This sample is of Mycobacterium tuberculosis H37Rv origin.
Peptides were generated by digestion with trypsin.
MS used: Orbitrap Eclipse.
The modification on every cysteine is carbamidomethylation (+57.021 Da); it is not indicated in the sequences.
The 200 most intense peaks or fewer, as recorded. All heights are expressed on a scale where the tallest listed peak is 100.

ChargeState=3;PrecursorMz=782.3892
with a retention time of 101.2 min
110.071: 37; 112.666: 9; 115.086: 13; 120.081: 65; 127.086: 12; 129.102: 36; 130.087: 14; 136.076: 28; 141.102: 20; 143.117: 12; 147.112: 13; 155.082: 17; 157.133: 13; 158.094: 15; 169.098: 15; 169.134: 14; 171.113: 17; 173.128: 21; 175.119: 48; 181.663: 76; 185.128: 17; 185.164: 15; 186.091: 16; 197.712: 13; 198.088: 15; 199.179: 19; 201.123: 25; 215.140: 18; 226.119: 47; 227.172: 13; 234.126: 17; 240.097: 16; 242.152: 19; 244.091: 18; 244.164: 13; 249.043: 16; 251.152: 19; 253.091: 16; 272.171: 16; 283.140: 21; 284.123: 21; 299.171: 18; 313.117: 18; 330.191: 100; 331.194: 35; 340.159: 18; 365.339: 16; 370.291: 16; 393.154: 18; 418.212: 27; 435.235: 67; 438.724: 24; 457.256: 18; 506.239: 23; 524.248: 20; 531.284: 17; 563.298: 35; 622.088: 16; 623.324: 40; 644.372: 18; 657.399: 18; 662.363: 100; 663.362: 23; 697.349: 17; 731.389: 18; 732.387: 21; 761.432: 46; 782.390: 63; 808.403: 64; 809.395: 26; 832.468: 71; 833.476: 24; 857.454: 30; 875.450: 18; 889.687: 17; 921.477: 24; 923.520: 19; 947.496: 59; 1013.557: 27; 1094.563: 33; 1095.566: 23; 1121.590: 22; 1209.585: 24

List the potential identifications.
LHDGTVGQLNTDFDAVVQPYR
Chance of being right: 0.99

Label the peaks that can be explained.
imm(H) = 110.071, imm(F) = 120.081, imm(Y) = 136.076, int. AV-CO = 143.117, y1-NH3+ = 158.094, int. AV = 171.113, int. TV-CO = 173.128, y1+ = 175.119, int. TV = 201.123, int. QP = 226.119, int. QL = 242.152, b2+ = 251.152, int. HD = 253.091, int. GQL = 299.171, y3-NH3+ = 418.212, y3+ = 435.235, b5-H2O+ = 506.239, b5+ = 524.248, y4+ = 563.298, y5+ = 662.363, y5+ M+1 = 663.362, y6+ = 761.432, precursor+++ = 782.390, b8+ = 808.403, y7+ = 832.468, y7+ M+1 = 833.476, b9+ = 921.477, y8+ = 947.496, y9+ = 1094.563, y9+ M+1 = 1095.566, y10+ = 1209.585